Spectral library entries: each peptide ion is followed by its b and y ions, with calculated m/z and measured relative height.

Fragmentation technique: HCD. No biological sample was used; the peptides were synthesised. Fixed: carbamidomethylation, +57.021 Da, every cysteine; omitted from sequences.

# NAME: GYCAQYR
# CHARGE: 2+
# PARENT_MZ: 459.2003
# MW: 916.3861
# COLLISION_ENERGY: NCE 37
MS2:
175.119 (300) y1
221.092 (80) b2
338.182 (170) y2
381.123 (30) b3
466.241 (270) y3
537.278 (679) y4
697.309 (999) y5
END

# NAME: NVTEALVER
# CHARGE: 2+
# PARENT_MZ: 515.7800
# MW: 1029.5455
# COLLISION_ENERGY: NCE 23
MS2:
175.119 (50) y1
214.119 (360) b2
304.162 (40) y2
315.166 (60) b3
403.230 (60) y3
409.224 (50) y7^2
444.209 (20) b4
458.759 (10) y8^2
515.246 (30) b5
587.351 (150) y5
628.330 (10) b6
716.394 (180) y6
817.441 (999) y7
END

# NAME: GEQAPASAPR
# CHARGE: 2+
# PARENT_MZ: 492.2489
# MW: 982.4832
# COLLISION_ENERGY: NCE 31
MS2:
175.119 (50) y1
187.071 (140) b2
272.172 (40) y2
299.669 (190) y6^2
315.130 (280) b3
343.209 (20) y3
386.167 (110) b4
430.241 (40) y4
501.278 (60) y5
598.331 (999) y6
669.368 (250) y7
797.426 (80) y8
END

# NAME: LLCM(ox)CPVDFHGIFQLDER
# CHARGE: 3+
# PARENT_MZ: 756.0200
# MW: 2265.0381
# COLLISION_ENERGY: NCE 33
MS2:
175.119 (160) y1
227.175 (220) b2
304.162 (999) y2
387.206 (180) b3
419.188 (70) y3
532.273 (80) y4
534.241 (40) b4
557.786 (160) y9^2
631.320 (160) y10^2
660.331 (120) y5
673.788 (20) b11^2
688.833 (100) y11^2
694.272 (30) b5
738.367 (50) y12^2
786.894 (519) y13^2
807.400 (370) y6
866.909 (330) y14^2
867.894 (150) b14^2
920.484 (110) y7
940.427 (130) y15^2
977.505 (639) y8
1005.420 (10) b8
1020.442 (130) y16^2
1076.984 (20) y17^2
1114.564 (200) y9
1261.632 (140) y10
1376.659 (100) y11
1475.728 (20) y12
1572.781 (70) y13
1732.811 (10) y14
END

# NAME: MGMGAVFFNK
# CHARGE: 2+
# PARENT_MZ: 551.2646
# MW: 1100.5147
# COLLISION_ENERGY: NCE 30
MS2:
147.113 (160) y1
189.069 (500) b2
261.156 (220) y2
320.110 (110) b3
377.131 (40) b4
408.224 (240) y3
448.168 (40) b5
457.234 (80) y8^2
547.237 (40) b6
555.293 (460) y4
654.361 (320) y5
725.398 (240) y6
782.420 (999) y7
841.374 (40) b8
913.460 (280) y8
970.482 (889) y9
END

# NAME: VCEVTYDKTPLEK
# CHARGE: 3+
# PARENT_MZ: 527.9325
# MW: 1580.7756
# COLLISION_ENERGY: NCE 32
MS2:
147.113 (500) y1
260.106 (370) b2
276.155 (210) y2
358.221 (130) y6^2
389.149 (430) b3
389.239 (60) y3
486.292 (679) y4
497.266 (90) y8^2
547.790 (390) y9^2
587.340 (300) y5
597.324 (290) y10^2
661.846 (420) y11^2
715.435 (150) y6
741.861 (999) y12^2
830.462 (310) y7
993.525 (290) y8
1094.573 (420) y9
1193.641 (170) y10
END